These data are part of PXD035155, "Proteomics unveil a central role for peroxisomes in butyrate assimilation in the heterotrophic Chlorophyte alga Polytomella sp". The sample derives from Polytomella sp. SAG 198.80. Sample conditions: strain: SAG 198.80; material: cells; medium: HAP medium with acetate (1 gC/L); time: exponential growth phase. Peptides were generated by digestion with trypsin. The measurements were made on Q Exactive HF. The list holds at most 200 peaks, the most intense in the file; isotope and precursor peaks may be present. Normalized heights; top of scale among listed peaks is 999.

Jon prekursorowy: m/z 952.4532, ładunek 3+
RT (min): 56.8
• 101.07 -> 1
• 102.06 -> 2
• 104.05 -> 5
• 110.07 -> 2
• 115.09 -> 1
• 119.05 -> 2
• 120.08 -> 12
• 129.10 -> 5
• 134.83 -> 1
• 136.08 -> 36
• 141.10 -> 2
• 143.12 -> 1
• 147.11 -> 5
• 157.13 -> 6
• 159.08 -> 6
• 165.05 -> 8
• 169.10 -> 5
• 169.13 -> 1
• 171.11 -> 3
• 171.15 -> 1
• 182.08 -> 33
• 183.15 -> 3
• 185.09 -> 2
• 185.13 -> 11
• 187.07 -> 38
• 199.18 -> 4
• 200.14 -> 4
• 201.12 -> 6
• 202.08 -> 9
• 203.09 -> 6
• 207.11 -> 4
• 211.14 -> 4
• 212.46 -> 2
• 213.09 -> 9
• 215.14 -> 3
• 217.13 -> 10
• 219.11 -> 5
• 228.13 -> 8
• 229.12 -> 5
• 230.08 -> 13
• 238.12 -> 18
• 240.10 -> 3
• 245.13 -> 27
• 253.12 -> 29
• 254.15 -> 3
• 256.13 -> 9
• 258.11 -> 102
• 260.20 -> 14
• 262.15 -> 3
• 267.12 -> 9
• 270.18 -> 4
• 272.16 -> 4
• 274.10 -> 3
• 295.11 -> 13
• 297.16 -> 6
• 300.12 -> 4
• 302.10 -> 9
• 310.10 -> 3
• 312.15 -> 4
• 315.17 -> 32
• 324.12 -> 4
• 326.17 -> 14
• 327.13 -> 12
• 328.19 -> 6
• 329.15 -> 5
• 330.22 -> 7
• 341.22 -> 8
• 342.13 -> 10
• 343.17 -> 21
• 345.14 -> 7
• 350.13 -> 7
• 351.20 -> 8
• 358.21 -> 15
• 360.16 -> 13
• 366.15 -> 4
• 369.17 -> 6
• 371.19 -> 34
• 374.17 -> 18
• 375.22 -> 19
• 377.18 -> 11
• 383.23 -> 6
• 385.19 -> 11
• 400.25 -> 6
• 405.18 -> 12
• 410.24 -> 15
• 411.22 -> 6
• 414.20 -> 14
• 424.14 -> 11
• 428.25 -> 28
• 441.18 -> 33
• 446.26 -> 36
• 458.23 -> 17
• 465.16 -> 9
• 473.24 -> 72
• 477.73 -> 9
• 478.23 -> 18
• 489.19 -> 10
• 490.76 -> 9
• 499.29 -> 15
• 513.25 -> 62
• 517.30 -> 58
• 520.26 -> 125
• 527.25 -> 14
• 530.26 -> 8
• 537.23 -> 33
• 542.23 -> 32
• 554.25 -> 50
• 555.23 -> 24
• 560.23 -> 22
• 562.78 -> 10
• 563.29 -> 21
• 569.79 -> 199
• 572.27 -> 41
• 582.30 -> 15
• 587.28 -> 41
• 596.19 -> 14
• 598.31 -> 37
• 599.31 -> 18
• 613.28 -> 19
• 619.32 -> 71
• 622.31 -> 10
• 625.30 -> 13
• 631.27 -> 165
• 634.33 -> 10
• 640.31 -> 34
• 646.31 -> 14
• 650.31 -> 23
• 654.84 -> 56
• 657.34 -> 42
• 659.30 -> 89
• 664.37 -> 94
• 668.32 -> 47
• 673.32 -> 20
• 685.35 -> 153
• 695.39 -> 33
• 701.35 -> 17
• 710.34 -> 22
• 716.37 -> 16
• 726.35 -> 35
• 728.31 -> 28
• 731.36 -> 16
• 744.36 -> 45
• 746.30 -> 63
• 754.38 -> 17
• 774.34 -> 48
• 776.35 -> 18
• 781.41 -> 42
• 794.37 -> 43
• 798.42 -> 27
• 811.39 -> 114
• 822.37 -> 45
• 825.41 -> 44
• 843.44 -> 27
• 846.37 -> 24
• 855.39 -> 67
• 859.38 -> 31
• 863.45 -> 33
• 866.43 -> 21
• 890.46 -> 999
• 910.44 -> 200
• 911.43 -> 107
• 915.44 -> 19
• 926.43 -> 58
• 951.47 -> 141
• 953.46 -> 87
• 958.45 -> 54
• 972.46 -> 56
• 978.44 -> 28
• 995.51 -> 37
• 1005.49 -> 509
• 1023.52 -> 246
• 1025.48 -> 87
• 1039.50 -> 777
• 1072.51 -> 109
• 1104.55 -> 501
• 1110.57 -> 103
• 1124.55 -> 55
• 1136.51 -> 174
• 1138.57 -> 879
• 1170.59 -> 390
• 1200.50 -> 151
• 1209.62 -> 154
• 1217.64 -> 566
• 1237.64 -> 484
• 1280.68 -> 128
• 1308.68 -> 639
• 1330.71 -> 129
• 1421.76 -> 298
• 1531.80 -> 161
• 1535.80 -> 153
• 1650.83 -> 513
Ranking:
* IAEERPDVEVVAINDPFIDGEYMAY | strong
Molecular formula: C128H191N29O43S; Calculated mass: 2854.3371 Da; Intensity explained: 39%; Backbone bonds with an ion: 11 of 24; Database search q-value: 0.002; Stretches of unproven order: I1-A2, E3-D7, V8-E9, P16-M23
Peak identities: 182.08 = y1, 253.12 = y2, 185.13 = b2, 811.39 = b7, 1039.50 = b9, 520.26 = b9^2+, 1138.57 = b10, 569.79 = b10^2+, 1237.64 = b11, 619.32 = b11^2+, 1308.68 = b12, 654.84 = b12^2+, 1421.76 = b13, 1535.80 = b14, 1650.83 = b15, 366.15 = y3-18, 794.37 = b7-17, 995.51 = b18-18^2+, 157.13 = a2, 1280.68 = a12, 270.18 = internal-VVA, 302.10 = internal-DGE, 312.15 = internal-PDV, 327.13 = internal-NDP, 328.19 = internal-VEV, 350.13 = internal-GEY, 358.21 = internal-PFI, 360.16 = internal-DPF, 414.20 = internal-AIND, 465.16 = internal-DGEY, 473.24 = internal-DPFI, 530.26 = internal-PFIDG, 659.30 = internal-PFIDGE, 102.06 = Imm-E, 104.05 = Imm-M, 120.08 = Imm-F, 136.08 = Imm-Y